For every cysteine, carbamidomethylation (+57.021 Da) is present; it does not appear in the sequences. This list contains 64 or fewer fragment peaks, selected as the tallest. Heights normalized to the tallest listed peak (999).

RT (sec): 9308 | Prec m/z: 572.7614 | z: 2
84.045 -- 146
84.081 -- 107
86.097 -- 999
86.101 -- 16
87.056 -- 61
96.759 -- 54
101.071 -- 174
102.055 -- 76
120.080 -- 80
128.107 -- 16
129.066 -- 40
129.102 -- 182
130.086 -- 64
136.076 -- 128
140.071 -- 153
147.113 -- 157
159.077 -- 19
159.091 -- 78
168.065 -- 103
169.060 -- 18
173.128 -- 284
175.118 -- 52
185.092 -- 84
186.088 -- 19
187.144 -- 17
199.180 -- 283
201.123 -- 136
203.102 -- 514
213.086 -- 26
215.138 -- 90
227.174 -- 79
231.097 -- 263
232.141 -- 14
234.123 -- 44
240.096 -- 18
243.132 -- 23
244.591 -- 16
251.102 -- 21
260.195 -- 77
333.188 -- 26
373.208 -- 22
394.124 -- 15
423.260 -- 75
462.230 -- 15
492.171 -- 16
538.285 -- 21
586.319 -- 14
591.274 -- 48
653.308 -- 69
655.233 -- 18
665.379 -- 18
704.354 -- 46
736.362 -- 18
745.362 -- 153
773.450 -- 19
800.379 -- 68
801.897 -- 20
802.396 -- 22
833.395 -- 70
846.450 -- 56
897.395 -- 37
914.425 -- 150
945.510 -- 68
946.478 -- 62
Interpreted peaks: {"147.113": "y1+ +K", "260.195": "y2+ +L", "423.260": "y3+ +Y", "538.285": "y4+ +D", "653.308": "y5+ +D", "800.379": "y6+ +F", "914.425": "y7+ +N", "231.097": "b2+ +TE", "129.102": "y1-H2O+", "130.086": "y1-NH3+", "897.395": "y7-NH3+", "213.086": "b2-H2O+", "203.102": "a2+", "394.124": "internal DDY", "492.171": "internal NFDD", "84.045": "immonium E-H2O", "84.081": "immonium K-NH3", "86.097": "immonium L/I", "87.056": "immonium N", "102.055": "immonium E", "120.080": "immonium F", "136.076": "immonium Y"}
Interpretation: TENFDDYLK
Probability: 99%
Other possibilities: none
PTMs: none; Molecular formula: C51H73N11O19; Calculated mass: 1143.5084 Da; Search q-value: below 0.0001; From protein: Lipocalin/cytosolic fatty-acid binding domain-containing protein (TRIADDRAFT_59085, B3S4H3); Location: 19-27; Order not shown by the fragments: T1-E2
Probably co-isolated: ILGQDDKIELEETGR [z=3] - y1+ 175.118, b2+ 227.174, y2+ 232.141, y3+ 333.188, y4+ 462.230, y5+ 591.274, y6+ 704.354, y7+ 833.395, y8+ 946.478

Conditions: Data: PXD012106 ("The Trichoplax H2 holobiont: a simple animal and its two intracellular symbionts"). The sample analysed here came from Trichoplax sp. H2. Conditions of this sample: material: whole animals. The digesting enzyme was trypsin. Instrument used: Q Exactive. Fragmentation used: HCD.